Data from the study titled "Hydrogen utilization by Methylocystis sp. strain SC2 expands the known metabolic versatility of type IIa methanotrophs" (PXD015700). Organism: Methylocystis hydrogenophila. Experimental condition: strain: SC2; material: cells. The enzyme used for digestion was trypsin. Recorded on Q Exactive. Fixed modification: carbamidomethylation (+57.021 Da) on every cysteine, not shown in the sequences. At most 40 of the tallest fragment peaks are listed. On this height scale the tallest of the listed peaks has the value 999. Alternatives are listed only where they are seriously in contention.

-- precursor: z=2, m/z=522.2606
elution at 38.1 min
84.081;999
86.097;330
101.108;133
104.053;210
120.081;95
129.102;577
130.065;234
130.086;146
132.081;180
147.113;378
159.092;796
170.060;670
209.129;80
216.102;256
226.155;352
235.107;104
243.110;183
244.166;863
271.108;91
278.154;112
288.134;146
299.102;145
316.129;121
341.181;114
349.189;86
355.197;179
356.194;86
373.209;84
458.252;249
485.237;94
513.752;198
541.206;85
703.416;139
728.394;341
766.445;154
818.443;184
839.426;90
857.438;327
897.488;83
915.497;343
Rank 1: WENQLEPK (firm)
Mods: none; Intensity explained: 61%; Bond coverage: 5 of 7; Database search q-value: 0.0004; Order taken from the database: N3-L5
Ion assignments: 84.081 K-NH3 immonium; 86.097 L/I immonium; 101.108 K immonium; 129.102 y1-H2O; 130.086 y1-NH3; 147.113 y1; 159.092 W immonium; 243.110 int. NQ; 244.166 y2; 288.134 a2; 316.129 b2; 355.197 y3-H2O; 356.194 int. NQL; 373.209 y3; 485.237 int. ENQL; 513.752 precursor-NH3^2; 541.206 b4-NH3; 728.394 y6; 839.426 y7-H2O; 857.438 y7
Another precursor seems to contribute: KPDGAILAMK/2 at m/z 522.30, with 226.155 b2; 278.154 y2; 341.181 b3; 349.189 y3; 703.416 y7; 766.445 b8; 818.443 y8; 897.488 b9; 915.497 y9